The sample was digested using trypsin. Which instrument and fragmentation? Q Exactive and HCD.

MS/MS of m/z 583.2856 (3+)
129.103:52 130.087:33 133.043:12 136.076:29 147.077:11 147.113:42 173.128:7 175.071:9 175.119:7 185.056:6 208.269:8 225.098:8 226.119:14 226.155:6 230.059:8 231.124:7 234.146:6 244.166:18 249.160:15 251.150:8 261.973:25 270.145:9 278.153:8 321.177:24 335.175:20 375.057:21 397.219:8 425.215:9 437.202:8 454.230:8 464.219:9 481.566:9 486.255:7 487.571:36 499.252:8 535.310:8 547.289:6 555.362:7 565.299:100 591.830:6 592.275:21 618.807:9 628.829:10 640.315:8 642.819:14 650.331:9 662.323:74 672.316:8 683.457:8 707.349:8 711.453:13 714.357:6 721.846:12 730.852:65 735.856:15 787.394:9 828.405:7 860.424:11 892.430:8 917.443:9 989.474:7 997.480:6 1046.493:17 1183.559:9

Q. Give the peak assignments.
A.
  129.103 y1-H2O
  130.087 y1-NH3
  136.076 imm(Y)
  147.077 a2
  147.113 y1
  175.071 b2
  225.098 int. HS
  251.150 int. IH
  270.145 b3-H2O
  278.153 y2
  335.175 y3
  397.219 a4
  425.215 b4
  464.219 y4
  487.571 y13+++
  618.807 y11++
  642.819 b12++
  662.323 y12++
  707.349 b13++
  721.846 y13-H2O++
  730.852 y13++
  735.856 b14++
  787.394 y14++
  860.424 y8
  917.443 y9

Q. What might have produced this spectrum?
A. SSIHSYRGPGLEEGMK (0.99)